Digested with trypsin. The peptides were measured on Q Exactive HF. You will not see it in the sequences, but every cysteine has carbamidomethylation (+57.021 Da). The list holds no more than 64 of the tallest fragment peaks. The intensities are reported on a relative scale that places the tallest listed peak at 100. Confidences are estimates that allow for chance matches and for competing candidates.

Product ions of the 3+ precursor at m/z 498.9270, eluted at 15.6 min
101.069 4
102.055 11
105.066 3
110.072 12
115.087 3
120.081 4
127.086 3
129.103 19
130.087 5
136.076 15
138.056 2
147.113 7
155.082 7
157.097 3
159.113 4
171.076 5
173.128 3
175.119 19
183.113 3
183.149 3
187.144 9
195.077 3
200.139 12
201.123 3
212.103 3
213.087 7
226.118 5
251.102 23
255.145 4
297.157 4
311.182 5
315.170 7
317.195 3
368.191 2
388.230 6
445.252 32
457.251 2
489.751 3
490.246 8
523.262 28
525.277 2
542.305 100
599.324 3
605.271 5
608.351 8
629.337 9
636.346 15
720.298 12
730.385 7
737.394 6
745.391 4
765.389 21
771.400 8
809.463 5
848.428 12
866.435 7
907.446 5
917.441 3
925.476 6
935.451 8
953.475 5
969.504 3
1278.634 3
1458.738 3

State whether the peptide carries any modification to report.
No modification to report.

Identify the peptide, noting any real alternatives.
GPRPDLETSPGAAAR (firm)

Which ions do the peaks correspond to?
175.119: y1; 317.195: y3; 388.230: y4; 445.252: y5; 542.305: y6; 629.337: y7; 315.170: y7^2; 730.385: y8; 155.082: b2; 311.182: b3; 523.262: b5; 636.346: b6; 765.389: b7; 866.435: b8; 953.475: b9; 525.277: y6-NH3; 848.428: b8-H2O; 935.451: b9-H2O; 127.086: a2; 608.351: a6; 737.394: a7; 925.476: a9; 213.087: internal-PD; 226.118: internal-PGA; 297.157: internal-PGAA; 368.191: internal-PGAAA; 102.055: imm E

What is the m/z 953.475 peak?
The ion b9 gives the peak at m/z 953.475; it corresponds to the first 9 residues (GPRPDLETS), charge 1+.

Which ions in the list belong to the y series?
y1, y3, y4, y5, y6, y7 and y8.

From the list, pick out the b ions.
b2, b3, b5, b6, b7, b8 and b9.